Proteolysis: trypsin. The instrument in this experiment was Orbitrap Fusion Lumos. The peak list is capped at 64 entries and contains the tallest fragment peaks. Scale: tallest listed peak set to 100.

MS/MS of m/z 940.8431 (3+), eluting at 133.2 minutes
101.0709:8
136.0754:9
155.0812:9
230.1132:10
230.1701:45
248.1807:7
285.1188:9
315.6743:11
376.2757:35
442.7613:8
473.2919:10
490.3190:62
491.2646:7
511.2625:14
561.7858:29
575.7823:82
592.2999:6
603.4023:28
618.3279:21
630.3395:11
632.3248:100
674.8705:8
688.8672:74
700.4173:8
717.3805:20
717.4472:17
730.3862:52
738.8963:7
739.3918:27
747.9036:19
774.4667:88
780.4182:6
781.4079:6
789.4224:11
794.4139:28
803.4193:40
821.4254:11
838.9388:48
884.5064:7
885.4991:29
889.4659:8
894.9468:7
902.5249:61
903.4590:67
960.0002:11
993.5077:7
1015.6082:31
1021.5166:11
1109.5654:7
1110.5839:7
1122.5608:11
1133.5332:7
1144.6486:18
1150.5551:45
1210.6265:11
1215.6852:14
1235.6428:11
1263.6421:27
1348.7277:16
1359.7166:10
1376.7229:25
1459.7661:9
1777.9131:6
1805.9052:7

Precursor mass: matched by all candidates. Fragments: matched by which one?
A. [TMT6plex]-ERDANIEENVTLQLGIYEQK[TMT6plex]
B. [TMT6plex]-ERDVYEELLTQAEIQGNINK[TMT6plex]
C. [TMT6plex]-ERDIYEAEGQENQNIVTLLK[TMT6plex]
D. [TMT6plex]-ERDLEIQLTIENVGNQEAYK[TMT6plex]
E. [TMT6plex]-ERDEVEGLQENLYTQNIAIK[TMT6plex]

B, which is [TMT6plex]-ERDVYEELLTQAEIQGNINK[TMT6plex].

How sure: 0.98
Fragment matches:
101.07 imm(Q)
136.08 imm(Y)
230.11 internal TQ
230.17 tag ion
315.67 b3++
376.28 y1
473.29 y2-NH3
490.32 y2
511.26 b6++
575.78 b7++
603.40 y3
630.34 b3
632.32 b8++
688.87 b9++
700.42 y4-NH3
717.45 y4
730.39 b10-H2O++
739.39 b10++
774.47 y5
794.41 b11-H2O++
803.42 b11++
838.94 b12++
885.50 y6-NH3
894.95 b13-NH3++
902.52 y6
903.46 b13++
960.00 b14++
1015.61 y7
1021.52 b6
1109.57 b17++
1122.56 a7
1133.53 b7-NH3
1144.65 y8
1150.56 b7
1215.69 y9
1235.64 a8
1263.64 b8
1348.73 a9
1376.72 b9
1459.77 b10-H2O
1777.91 a13
1805.91 b13